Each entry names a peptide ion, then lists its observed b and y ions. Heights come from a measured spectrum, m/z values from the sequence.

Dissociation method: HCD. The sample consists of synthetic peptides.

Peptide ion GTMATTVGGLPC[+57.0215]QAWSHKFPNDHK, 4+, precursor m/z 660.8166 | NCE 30
147.113, 4 <y1> / 159.076, 8 <b2> / 284.172, 25 <y2> / 290.117, 3 <b3> / 361.154, 3 <b4> / 584.607, 56 <y14+++> /
610.294, 16 <y5> / 648.318, 3 <y10++> / 683.836, 3 <y11++> / 693.339, 3 <y18+++> / 747.865, 5 <y12++> / 757.363, 12 <y6> /
827.881, 10 <y13++> / 876.407, 100 <y14++> / 885.458, 8 <y7> / 961.460, 10 <y16++> / 989.971, 46 <y17++> / 1039.505, 15 <y18++> /
1090.029, 3 <y19++>

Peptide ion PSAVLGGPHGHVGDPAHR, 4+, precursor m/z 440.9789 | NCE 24
175.119, 9 <y1> / 185.092, 11 <b2> / 240.638, 65 <y4++> / 256.129, 7 <b3> / 298.151, 2 <y5++> / 312.178, 10 <y2> /
326.662, 2 <y6++> / 337.510, 4 <b11+++> / 355.198, 11 <b4> / 370.533, 2 <b12+++> / 376.196, 9 <y7++> / 383.215, 10 <y3> /
389.540, 8 <b13+++> / 393.864, 4 <y11+++> / 408.722, 2 <b9++> / 412.871, 4 <y12+++> / 427.883, 100 <b14+++> / 431.878, 5 <y13+++> /
460.234, 6 <b15+++> / 468.282, 4 <b5> / 469.573, 23 <y14+++> / 473.236, 5 <y9++> / 480.268, 79 <y4> / 502.596, 12 <y15+++> /
505.762, 28 <b11++> / 526.275, 15 <y16+++> / 541.766, 2 <y10++> / 555.285, 28 <y17+++> / 555.296, 28 <b12++> / 583.807, 2 <b13++> /
590.292, 8 <y11++> / 595.295, 5 <y5> / 618.803, 8 <y12++> / 641.320, 40 <b14++> / 647.313, 44 <y13++> / 652.316, 14 <y6> /
703.855, 45 <y14++> / 753.390, 9 <y15++>

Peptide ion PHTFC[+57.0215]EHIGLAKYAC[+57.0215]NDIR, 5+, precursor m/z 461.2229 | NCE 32
175.119, 54 <y1> / 235.119, 73 <b2> / 288.203, 100 <y2> / 336.167, 10 <b3> / 403.230, 25 <y3> / 455.187, 22 <b7++> /
511.729, 12 <b8++> / 517.273, 16 <y4> / 520.253, 4 <y8++> / 540.240, 24 <b9++> / 542.601, 8 <b14+++> / 595.945, 5 <b15+++> /
596.782, 9 <b10++> / 632.301, 17 <b11++> / 640.824, 12 <y11++> / 696.348, 11 <b12++> / 697.366, 4 <y12++> / 748.341, 6 <y6> /
772.308, 5 <b6> / 911.404, 6 <y7>

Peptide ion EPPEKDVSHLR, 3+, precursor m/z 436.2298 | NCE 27
175.119, 11 <y1> / 213.135, 7 <y3++> / 227.103, 7 <b2> / 256.651, 7 <y4++> / 288.203, 7 <y2> / 306.185, 11 <y5++> /
363.698, 5 <y6++> / 425.262, 12 <y3> / 427.746, 12 <y7++> / 492.267, 8 <y8++> / 512.294, 13 <y4> / 540.793, 100 <y9++> /
581.293, 3 <b5> / 611.362, 4 <y5> / 726.389, 5 <y6> / 854.484, 3 <y7>

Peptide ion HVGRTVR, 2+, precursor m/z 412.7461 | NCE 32
175.119, 100 <y1> / 237.135, 39 <b2> / 294.682, 6 <y5++> / 344.217, 10 <y6++> / 375.235, 5 <y3> / 531.336, 6 <y4> /
588.358, 26 <y5> / 650.373, 10 <b6> / 687.426, 8 <y6>

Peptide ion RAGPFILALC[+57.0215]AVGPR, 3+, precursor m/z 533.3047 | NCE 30
175.119, 6 <y1> / 272.172, 8 <y2> / 285.167, 3 <b3> / 321.690, 7 <b6++> / 329.193, 40 <y3> / 330.168, 6 <y6++> /
378.232, 29 <b7++> / 386.710, 8 <y7++> / 413.750, 20 <b8++> / 428.262, 26 <y4> / 470.292, 4 <b9++> / 499.299, 40 <y5> /
529.288, 47 <b5> / 550.308, 1 <b10++> / 642.372, 100 <b6> / 659.329, 89 <y6> / 755.456, 34 <b7> / 772.413, 57 <y7> /
826.493, 54 <b8> / 843.451, 57 <y8> / 939.577, 13 <b9> / 956.535, 14 <y9> / 1099.608, 1 <b10> / 1170.645, 3 <b11>

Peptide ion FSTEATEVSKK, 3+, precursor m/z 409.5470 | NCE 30
147.113, 33 <y1> / 231.158, 11 <y4++> / 235.108, 27 <b2> / 275.208, 12 <y2> / 346.203, 12 <y6++> / 362.240, 44 <y3> /
381.721, 15 <y7++> / 446.243, 34 <y8++> / 461.308, 49 <y4> / 496.767, 70 <y9++> / 540.283, 100 <y10++> / 590.351, 47 <y5> /
691.398, 50 <y6> / 762.436, 79 <y7> / 891.478, 42 <y8>